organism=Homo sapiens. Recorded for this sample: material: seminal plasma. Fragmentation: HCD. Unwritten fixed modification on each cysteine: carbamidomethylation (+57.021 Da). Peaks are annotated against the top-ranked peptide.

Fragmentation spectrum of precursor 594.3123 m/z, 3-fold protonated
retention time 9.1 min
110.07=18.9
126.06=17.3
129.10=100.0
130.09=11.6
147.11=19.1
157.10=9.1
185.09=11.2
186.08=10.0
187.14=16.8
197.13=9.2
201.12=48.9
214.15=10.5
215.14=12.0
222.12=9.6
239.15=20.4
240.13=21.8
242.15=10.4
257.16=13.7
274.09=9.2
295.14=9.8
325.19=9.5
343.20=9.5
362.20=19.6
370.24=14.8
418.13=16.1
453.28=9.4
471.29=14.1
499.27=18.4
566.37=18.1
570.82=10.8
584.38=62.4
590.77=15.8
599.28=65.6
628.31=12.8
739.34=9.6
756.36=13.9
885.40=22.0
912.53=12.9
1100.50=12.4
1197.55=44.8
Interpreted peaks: y1 +K 147.11, y3 +SQ 362.20, y4 +H 499.27, y5 +E 628.31, y6 +Q 756.36, y7 +E 885.40, y9 +SQ 1100.50, y10 +P 1197.55, y10++ 599.28, b2 +KQ 257.16, b3 +I 370.24, b4 +T 471.29, b5 +I 584.38, y1-H2O 129.10, y1-NH3 130.09, y6-NH3 739.34, y10-NH3++ 590.77, b2-H2O 239.15, b2-NH3 240.13, b4-H2O 453.28, b5-H2O 566.37, internal PS-CO 157.10, internal PS 185.09, internal IT-CO 187.14, internal IT-H2O 197.13, internal QI-CO 214.15, internal IT 215.14, internal QI 242.15, internal QIT-H2O 325.19, internal QIT 343.20, imm. H 110.07
Top candidate: KQITIPSQEQEHSQK - 99%
PTMs: none | Molecular formula: C75H125N23O27 | Share of listed intensity explained: 82% | Bonds covered: 11 of 14 | Protein: Semenogelin-1 (SEMG1, P04279) | Organism: Homo sapiens | Measured neutral mass: 1779.915 Da